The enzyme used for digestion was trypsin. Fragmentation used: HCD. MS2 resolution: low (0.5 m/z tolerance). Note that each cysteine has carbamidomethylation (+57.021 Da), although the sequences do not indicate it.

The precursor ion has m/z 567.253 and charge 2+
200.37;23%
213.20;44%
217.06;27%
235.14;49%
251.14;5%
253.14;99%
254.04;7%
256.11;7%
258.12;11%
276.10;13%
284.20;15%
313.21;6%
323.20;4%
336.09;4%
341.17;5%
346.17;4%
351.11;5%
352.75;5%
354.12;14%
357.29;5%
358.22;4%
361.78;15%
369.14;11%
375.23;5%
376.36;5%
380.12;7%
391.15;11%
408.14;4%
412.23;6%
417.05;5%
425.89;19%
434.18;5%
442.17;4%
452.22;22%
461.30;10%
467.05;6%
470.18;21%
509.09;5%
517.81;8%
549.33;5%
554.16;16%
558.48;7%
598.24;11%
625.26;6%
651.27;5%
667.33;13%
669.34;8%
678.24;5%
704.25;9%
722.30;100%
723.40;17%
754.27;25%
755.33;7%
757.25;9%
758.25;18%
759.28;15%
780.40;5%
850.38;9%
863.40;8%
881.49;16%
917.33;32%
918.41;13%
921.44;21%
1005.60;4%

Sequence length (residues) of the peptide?
Residues: 9.

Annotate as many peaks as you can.
* 276.10 = y2 +EK
* 391.15 = y3 +D
* 554.16 = y4 +Y
* 667.33 = y5 +L
* 754.27 = y6 +S
* 917.33 = y7 +Y
* 217.06 = b2 +SE
* 380.12 = b3 +Y
* 467.05 = b4 +S
* 258.12 = y2-H2O
* 755.33 = y6+i
* 918.41 = y7+i

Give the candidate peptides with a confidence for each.
  SEYSLYDEK (0.99)